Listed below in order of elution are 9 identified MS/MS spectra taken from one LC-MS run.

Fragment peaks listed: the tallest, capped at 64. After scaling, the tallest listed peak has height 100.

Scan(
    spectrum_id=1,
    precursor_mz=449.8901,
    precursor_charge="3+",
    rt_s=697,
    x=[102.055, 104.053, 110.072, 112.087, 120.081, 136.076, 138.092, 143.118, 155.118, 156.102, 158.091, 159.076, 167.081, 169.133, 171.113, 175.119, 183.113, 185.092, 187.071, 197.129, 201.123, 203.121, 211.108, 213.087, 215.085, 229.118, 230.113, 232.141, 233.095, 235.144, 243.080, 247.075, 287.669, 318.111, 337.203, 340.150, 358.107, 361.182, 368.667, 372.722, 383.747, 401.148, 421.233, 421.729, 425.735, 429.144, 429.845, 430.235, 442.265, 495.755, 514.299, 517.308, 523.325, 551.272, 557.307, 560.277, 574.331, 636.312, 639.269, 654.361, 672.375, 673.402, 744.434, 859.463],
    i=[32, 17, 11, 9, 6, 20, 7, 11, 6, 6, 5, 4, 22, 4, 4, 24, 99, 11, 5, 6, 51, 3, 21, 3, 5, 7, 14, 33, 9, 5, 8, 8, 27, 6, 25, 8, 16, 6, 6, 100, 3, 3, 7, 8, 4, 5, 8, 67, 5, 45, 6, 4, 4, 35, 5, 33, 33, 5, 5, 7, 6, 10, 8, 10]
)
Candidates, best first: {"EVEMDAVGK(me2)EGR": 0.90}
PTMs: dimethylation on K9 | Formula: C55H94N16O21S | Calculated monoisotopic mass: 1346.6500 Da | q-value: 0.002 | Residues whose order the peaks leave open: E1-V2
Annotation: 102.055 (a1); 104.053 (M immonium); 112.087 (R-NH3 immonium); 143.118 (int. AV-CO); 158.091 (y1-NH3); 159.076 (int. DA-CO); 171.113 (int. AV); 175.119 (y1); 187.071 (int. DA); 201.123 (a2); 211.108 (b2-H2O); 229.118 (b2); 232.141 (y2); 247.075 (int. MD); 287.669 (y5^2); 318.111 (int. MDA); 337.203 (y6^2); 340.150 (b3-H2O); 361.182 (y3); 372.722 (y7^2); 421.233 (y8-H2O^2); 430.235 (y8^2); 442.265 (int. VGK(me2)E); 495.755 (y9^2); 517.308 (y4); 551.272 (y10-H2O^2); 557.307 (y5-NH3); 560.277 (y10^2); 574.331 (y5); 673.402 (y6); 744.434 (y7); 859.463 (y8)

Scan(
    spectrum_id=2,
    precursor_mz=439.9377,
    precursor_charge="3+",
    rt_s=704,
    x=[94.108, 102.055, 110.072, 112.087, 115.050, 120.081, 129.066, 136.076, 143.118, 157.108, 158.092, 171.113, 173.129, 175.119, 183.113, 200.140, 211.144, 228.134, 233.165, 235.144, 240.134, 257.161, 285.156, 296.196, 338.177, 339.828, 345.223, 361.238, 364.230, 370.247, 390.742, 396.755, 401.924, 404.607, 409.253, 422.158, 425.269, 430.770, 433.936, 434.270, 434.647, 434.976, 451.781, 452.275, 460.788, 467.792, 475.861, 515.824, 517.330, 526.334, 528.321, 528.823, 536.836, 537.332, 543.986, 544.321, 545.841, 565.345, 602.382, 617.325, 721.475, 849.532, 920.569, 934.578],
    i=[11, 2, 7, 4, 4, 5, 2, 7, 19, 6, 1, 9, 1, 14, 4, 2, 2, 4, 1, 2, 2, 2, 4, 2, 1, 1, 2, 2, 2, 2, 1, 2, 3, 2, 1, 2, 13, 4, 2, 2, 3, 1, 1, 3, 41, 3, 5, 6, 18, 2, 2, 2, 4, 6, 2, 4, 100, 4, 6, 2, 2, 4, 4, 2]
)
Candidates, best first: {"GGLGLAGAK(me2)AK(me2)YR": 0.90}
PTMs: dimethylation on K9 and dimethylation on K11 | Formula: C60H104N18O15 | Calculated monoisotopic mass: 1316.7929 Da | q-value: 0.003 | Residues whose order the peaks leave open: A10-Y12
Annotation: 112.087 (R-NH3 immonium); 115.050 (b2); 129.066 (int. AG); 136.076 (Y immonium); 143.118 (int. GL-CO); 157.108 (y1-H2O); 158.092 (y1-NH3); 171.113 (int. GL); 175.119 (y1); 200.140 (a3); 228.134 (b3); 257.161 (a4); 285.156 (b4); 361.238 (y5^2); 364.230 (y10^3); 396.755 (y6^2); 401.924 (y11^3); 425.269 (y7^2); 433.936 (p-H2O^3); 434.270 (p-H2O^3 iso1); 452.275 (y8-NH3^2); 460.788 (y8^2); 517.330 (y9^2); 537.332 (y10-NH3^2); 545.841 (y10^2); 565.345 (y4); 602.382 (y11^2); 721.475 (y5); 849.532 (y7); 920.569 (y8)

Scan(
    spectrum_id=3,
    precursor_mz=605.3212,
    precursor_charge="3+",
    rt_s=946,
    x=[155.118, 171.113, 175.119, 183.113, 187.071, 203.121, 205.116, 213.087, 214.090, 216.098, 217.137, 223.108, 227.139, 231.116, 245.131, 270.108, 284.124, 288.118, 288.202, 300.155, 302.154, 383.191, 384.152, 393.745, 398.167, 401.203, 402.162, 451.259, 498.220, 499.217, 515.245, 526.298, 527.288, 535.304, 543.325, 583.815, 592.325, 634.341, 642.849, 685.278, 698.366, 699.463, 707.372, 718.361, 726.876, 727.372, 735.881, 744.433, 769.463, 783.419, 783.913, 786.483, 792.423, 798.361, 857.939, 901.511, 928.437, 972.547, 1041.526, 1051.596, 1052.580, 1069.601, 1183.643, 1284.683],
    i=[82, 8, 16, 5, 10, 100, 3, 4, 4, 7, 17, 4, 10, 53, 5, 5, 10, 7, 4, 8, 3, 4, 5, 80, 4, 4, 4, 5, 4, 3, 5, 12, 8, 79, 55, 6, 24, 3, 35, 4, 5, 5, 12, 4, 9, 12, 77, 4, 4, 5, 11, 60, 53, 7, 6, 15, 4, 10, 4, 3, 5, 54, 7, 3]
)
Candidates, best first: {"VMLGETNPADSK(me2)PGTIR": 0.90}
PTMs: dimethylation on K12 | Formula: C77H132N22O26S | Calculated monoisotopic mass: 1812.9404 Da | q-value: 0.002 | Residues whose order the peaks leave open: S11-K12, P13-T15
Annotation: 171.113 (int. LG); 175.119 (y1); 187.071 (int. GE); 203.121 (a2); 216.098 (int. TN); 217.137 (int. ML-CO); 231.116 (b2); 245.131 (int. ML); 270.108 (int. GET-H2O); 284.124 (int. PAD); 288.118 (int. GET); 288.202 (y2); 300.155 (int. LGE); 302.154 (int. MLG); 393.745 (y7^2); 398.167 (int. NPAD); 401.203 (int. LGET); 402.162 (int. GETN); 451.259 (y8^2); 526.298 (y5-NH3); 535.304 (y10^2); 543.325 (y5); 583.815 (y11-NH3^2); 592.325 (y11^2); 634.341 (y12-NH3^2); 642.849 (y12^2); 698.366 (y13-H2O^2); 707.372 (y13^2); 726.876 (y14-H2O^2); 727.372 (y14-NH3^2); 735.881 (y14^2); 769.463 (y7-NH3); 783.419 (y15-H2O^2); 783.913 (y15-NH3^2); 786.483 (y7); 792.423 (y15^2); 857.939 (y16^2); 901.511 (y8); 972.547 (y9); 1051.596 (y10-H2O); 1052.580 (y10-NH3); 1069.601 (y10); 1183.643 (y11); 1284.683 (y12)

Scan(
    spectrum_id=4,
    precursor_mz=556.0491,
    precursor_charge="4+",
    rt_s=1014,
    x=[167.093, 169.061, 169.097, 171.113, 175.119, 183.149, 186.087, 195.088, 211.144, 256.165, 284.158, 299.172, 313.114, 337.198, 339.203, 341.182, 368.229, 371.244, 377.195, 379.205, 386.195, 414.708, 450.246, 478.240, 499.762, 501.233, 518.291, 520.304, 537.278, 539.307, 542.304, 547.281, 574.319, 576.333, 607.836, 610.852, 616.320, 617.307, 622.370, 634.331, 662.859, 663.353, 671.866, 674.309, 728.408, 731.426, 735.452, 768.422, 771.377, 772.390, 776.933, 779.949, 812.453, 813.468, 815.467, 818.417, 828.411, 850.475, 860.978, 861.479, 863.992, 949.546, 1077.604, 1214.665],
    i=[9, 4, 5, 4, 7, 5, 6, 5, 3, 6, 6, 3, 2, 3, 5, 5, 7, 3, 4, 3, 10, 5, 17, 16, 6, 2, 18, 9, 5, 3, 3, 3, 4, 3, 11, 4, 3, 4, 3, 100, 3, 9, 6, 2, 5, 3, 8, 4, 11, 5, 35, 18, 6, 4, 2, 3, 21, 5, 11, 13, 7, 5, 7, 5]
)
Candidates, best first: {"LGQSDPAPLQHQVDIYQK(me2)R": 0.85}
PTMs: dimethylation on K18 | Formula: C98H157N29O30 | Calculated monoisotopic mass: 2220.1651 Da | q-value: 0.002 | Residues whose order the peaks leave open: L1-G2, S4-D5, Y16-K18
Annotation: 171.113 (b2); 175.119 (y1); 299.172 (b3); 339.203 (int. PLQ); 368.229 (y5^2); 501.233 (b5); 518.291 (y12^3); 539.307 (y8^2); 574.319 (y14^3); 607.836 (y9^2); 622.370 (y4); 662.859 (y10-H2O^2); 663.353 (y10-NH3^2); 671.866 (y10^2); 728.408 (y11^2); 735.452 (y5); 768.422 (y12-NH3^2); 776.933 (y12^2); 812.453 (y13^2); 850.475 (y6); 860.978 (y14^2); 861.479 (y14^2 iso1); 949.546 (y7); 1077.604 (y8); 1214.665 (y9)

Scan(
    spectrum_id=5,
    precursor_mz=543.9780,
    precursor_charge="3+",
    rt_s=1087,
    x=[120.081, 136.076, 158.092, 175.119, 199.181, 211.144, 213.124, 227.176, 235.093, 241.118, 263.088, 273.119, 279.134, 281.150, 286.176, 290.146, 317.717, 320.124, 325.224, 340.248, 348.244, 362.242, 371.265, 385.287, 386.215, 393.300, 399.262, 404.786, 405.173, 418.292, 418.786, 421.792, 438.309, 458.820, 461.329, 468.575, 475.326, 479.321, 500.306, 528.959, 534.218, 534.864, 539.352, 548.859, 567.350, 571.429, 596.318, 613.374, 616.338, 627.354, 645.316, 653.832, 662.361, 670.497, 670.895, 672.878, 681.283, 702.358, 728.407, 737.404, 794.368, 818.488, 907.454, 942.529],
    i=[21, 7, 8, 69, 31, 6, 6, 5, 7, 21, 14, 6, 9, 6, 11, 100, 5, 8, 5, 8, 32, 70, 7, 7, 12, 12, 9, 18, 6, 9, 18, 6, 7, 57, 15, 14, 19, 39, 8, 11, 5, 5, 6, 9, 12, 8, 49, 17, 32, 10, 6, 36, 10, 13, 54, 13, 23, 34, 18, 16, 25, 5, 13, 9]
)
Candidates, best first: {"(me2)-KEIPAK(me2)IIFEDDR": 0.90}
PTMs: dimethylation on the N-terminus and dimethylation on K6 | Formula: C75H124N18O22 | Calculated monoisotopic mass: 1628.9138 Da | Residues whose order the peaks leave open: P4-A5
Annotation: 120.081 (F immonium); 158.092 (y1-NH3); 175.119 (y1); 199.181 (int. II-CO); 211.144 (int. IP); 227.176 (int. II); 273.119 (y2-NH3); 286.176 (b2); 290.146 (y2); 325.224 (int. PAK(me2)); 362.242 (b6^2); 371.265 (a3); 399.262 (b3); 405.173 (y3); 418.786 (b7^2); 438.309 (int. IPAK(me2)); 475.326 (b8^2); 534.218 (y4); 539.352 (a5); 548.859 (b9^2); 567.350 (b5); 616.338 (y10^2); 670.895 (b11^2); 672.878 (y11^2); 681.283 (y5); 728.407 (b12^2); 737.404 (y12^2); 794.368 (y6); 907.454 (y7)

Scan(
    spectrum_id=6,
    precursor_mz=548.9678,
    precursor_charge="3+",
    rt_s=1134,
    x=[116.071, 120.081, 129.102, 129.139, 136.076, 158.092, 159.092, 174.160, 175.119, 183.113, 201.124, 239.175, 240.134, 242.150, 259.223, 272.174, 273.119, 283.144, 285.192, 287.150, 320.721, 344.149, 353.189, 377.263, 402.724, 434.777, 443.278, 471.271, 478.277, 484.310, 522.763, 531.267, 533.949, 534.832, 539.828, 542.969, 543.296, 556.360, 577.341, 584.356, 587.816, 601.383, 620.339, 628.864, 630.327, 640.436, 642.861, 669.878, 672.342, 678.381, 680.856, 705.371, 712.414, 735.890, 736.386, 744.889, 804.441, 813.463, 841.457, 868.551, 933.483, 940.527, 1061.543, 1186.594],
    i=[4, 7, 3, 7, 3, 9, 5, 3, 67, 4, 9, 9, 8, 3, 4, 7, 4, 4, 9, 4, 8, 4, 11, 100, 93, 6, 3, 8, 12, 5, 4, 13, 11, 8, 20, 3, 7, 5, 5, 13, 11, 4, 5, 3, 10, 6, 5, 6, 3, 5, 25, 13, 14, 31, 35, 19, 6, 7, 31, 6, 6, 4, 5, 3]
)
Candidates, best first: {"K(me2)QWLQEVK(me2)GMADR": 0.85}
PTMs: dimethylation on K1 and dimethylation on K8 | Formula: C73H121N21O20S | Calculated monoisotopic mass: 1643.8817 Da | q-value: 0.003 | Residues whose order the peaks leave open: K8-G9
Annotation: 129.139 (a1); 158.092 (y1-NH3); 159.092 (W immonium); 175.119 (y1); 242.150 (int. LQ); 273.119 (y2-NH3); 285.192 (b2); 353.189 (y6^2); 402.724 (y7^2); 443.278 (a3); 471.271 (b3); 522.763 (y9-NH3^2); 539.828 (b8-H2O^2); 542.969 (p-H2O^3); 543.296 (p-NH3^3); 556.360 (a4); 577.341 (b9^2); 584.356 (b4); 587.816 (y10^2); 642.861 (b10^2); 672.342 (y11-NH3^2); 678.381 (b11^2); 680.856 (y11^2); 705.371 (y6); 712.414 (b5); 735.890 (b12^2); 736.386 (b12^2 iso1); 744.889 (y12^2); 804.441 (y7); 813.463 (a6); 841.457 (b6); 933.483 (y8); 940.527 (b7); 1061.543 (y9)

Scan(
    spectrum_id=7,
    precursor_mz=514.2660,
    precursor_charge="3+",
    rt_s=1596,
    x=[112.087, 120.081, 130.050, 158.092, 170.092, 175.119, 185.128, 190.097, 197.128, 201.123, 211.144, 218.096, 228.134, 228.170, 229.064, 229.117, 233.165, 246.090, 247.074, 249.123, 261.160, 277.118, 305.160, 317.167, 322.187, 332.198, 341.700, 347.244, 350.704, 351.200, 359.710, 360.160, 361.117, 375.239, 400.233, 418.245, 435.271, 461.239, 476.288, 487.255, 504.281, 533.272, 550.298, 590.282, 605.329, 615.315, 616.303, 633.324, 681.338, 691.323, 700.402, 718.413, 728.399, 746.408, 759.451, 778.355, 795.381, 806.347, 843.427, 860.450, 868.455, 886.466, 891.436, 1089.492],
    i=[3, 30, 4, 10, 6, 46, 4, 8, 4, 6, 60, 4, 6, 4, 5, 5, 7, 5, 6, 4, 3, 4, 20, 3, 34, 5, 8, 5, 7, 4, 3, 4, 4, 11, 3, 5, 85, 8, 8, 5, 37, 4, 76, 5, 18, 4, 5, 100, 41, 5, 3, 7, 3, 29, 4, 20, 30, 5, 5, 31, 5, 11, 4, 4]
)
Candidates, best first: {"AK(me2)FEELNMDLFR": 0.90}
PTMs: dimethylation on K2 | Formula: C70H109N17O20S | Calculated monoisotopic mass: 1539.7755 Da | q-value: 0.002 | Residues whose order the peaks leave open: A1-K2
Annotation: 112.087 (R-NH3 immonium); 120.081 (F immonium); 158.092 (y1-NH3); 175.119 (y1); 201.123 (int. DL-CO); 211.144 (b2-NH3); 218.096 (int. NM-CO); 228.134 (int. LN); 228.170 (b2); 229.117 (int. DL); 233.165 (int. LF-CO); 246.090 (int. NM); 247.074 (int. MD); 249.123 (int. FE-CO); 261.160 (int. LF); 277.118 (int. FE); 305.160 (y2-NH3); 317.167 (b5^2); 322.187 (y2); 347.244 (a3); 360.160 (int. MDL); 361.117 (int. NMD); 375.239 (b3); 418.245 (y3-NH3); 435.271 (y3); 476.288 (a4); 487.255 (b4-NH3); 504.281 (b4); 533.272 (y4-NH3); 550.298 (y4); 605.329 (a5); 615.315 (b5-H2O); 616.303 (b5-NH3); 633.324 (b5); 681.338 (y5); 718.413 (a6); 728.399 (b6-H2O); 746.408 (b6); 778.355 (y6-NH3); 795.381 (y6); 843.427 (b7-NH3); 860.450 (b7); 891.436 (y7-NH3); 1089.492 (b9-NH3)

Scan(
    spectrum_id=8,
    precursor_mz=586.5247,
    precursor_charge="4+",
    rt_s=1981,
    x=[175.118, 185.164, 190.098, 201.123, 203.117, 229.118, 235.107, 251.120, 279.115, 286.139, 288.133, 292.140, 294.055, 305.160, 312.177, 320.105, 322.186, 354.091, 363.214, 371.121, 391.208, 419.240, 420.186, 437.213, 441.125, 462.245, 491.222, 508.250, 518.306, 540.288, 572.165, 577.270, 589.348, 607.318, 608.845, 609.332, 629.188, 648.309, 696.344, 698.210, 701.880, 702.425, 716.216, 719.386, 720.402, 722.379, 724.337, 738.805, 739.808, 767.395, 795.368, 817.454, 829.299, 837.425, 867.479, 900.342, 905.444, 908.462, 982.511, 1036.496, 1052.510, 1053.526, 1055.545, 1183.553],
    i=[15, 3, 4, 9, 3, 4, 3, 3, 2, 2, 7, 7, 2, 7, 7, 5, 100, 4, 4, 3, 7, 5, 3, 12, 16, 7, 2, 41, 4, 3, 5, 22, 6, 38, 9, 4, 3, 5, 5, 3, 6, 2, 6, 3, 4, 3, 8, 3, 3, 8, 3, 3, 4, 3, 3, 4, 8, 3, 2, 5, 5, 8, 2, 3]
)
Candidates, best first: {"C(cys)AFMGSLAPGHVADFLVADFR": 0.85}
PTMs: cysteinylation on C1 | Formula: C104H155N27O29S3 | Calculated monoisotopic mass: 2342.0646 Da | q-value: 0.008 | Residues whose order the peaks leave open: C1-A2, P9-V12, A13-D14
Annotation: 175.118 (y1); 201.123 (int. SL); 251.120 (int. FM-CO); 279.115 (int. FM); 286.139 (int. VAD); 292.140 (int. PGH); 294.055 (b2); 305.160 (y2-NH3); 322.186 (y2); 391.208 (int. PGHV); 420.186 (y3-NH3); 437.213 (y3); 441.125 (b3); 462.245 (int. PGHVA); 491.222 (y4-NH3); 508.250 (y4); 572.165 (b4); 577.270 (int. PGHVAD); 607.318 (y5); 629.188 (b5); 698.210 (b6-H2O); 716.216 (b6); 720.402 (y6); 722.379 (y13^2); 738.805 (b14^2); 829.299 (b7); 867.479 (y7); 900.342 (b8); 1036.496 (y9-NH3); 1052.510 (y20-NH3^2); 1053.526 (y9)

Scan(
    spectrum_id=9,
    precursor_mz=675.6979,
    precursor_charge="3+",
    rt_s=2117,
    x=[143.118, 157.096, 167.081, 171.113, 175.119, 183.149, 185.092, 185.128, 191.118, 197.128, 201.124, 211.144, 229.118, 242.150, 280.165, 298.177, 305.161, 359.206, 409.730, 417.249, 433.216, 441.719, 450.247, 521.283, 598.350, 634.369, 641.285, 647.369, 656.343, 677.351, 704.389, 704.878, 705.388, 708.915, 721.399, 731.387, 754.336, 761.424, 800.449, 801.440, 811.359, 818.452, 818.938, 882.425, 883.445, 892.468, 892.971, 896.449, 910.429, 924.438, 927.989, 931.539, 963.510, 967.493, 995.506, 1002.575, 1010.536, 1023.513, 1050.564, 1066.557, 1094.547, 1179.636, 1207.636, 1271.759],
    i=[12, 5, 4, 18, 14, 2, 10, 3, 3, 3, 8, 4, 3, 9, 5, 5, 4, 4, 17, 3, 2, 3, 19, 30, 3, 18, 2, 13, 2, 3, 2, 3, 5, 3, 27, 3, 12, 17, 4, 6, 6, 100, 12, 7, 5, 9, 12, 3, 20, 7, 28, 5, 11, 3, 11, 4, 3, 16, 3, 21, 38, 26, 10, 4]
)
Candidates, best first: {"VAAFDLDGVLALPSIAGAFR + a sodium ion in place of a proton (+21.982 Da) (site open)": 0.90}
Annotation: 143.118 (a2); 157.096 (int. GV); 167.081 (int. PS-H2O); 171.113 (b2); 175.119 (y1); 183.149 (int. LP-CO); 185.092 (int. PS); 185.128 (int. LA); 201.124 (int. SI); 211.144 (int. LP); 229.118 (int. DL); 242.150 (b3); 280.165 (int. LPS-H2O); 298.177 (int. LPS); 305.161 (y2-NH3); 409.730 (y8^2); 433.216 (y4-NH3); 450.247 (y4); 521.283 (y5); 634.369 (y6); 704.878 (y14^2); 721.399 (y7); 754.336 (b7); 761.424 (y15^2); 800.449 (y8-H2O); 811.359 (b8); 818.452 (y8); 818.938 (y16^2); 892.468 (y17^2); 892.971 (y17^2 iso1); 910.429 (b9); 927.989 (y18^2); 931.539 (y9); 963.510 (y19^2); 1002.575 (y10); 1023.513 (b10); 1066.557 (a11); 1094.547 (b11); 1179.636 (a12); 1207.636 (b12); 1271.759 (y13)

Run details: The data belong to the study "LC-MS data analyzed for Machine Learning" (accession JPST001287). Sample source (organism): Mus musculus. Method study using machine learning to classify true peptide chromatographic peaks versus noise in LC-MS/MS data. Tryptic digests of a single mouse liver were analysed unlabelled for algorithm training and evaluation, and as a 1:1 mixture of light and heavy dimethyl-labelled peptides for a quantitative test. The sample: strain: C57BL/6; material: liver; health: healthy adult male; extract: tryptic and Lys-C peptides; mix: light and heavy dimethyl-labelled liver digest 1:1. Protease used: trypsin. Instrument: Q Exactive.